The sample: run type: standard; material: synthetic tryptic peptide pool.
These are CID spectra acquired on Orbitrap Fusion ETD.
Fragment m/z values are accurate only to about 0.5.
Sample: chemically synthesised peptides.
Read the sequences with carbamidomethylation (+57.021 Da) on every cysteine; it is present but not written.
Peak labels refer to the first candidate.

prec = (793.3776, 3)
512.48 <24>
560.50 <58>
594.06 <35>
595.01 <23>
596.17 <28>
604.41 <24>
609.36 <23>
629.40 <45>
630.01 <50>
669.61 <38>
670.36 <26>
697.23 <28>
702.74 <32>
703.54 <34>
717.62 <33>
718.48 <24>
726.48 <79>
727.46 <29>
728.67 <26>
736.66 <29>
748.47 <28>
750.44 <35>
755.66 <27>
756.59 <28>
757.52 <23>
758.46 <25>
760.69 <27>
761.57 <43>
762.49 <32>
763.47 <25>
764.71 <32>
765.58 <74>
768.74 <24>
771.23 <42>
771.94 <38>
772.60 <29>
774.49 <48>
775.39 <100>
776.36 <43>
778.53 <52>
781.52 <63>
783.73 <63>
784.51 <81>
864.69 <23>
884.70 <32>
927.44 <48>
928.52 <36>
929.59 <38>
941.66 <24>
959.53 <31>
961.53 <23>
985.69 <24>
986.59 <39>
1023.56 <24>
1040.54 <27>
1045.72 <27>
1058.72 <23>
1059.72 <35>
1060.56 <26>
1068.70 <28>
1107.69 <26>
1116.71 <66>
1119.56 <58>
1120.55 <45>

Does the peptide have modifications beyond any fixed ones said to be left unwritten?
Yes - oxidation on M12.

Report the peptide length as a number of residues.
20 residues in total.

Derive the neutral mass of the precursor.
2377.111 Da, i.e. (m/z − 1.00728) × 3.

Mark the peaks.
{"927.44": "y7", "1040.54": "y8", "630.01": "y10²⁺", "596.17": "b11²⁺", "726.48": "b13²⁺", "783.73": "b14²⁺", "929.59": "b16²⁺", "986.59": "b17²⁺", "1116.71": "b19²⁺", "1023.56": "y8-NH3", "1107.69": "b19-H2O²⁺", "928.52": "y7+i"}

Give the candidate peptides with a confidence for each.
HQTPPMIGEEAM(ox)INYENFLK (probable)

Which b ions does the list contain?
b11, b13, b14, b16, b17 and b19.

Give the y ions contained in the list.
y7, y8 and y10.

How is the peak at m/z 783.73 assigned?
The peak at m/z 783.73 is the ion b14²⁺, which here means the first 14 residues (HQTPPMIGEEAMIN), charge 2+.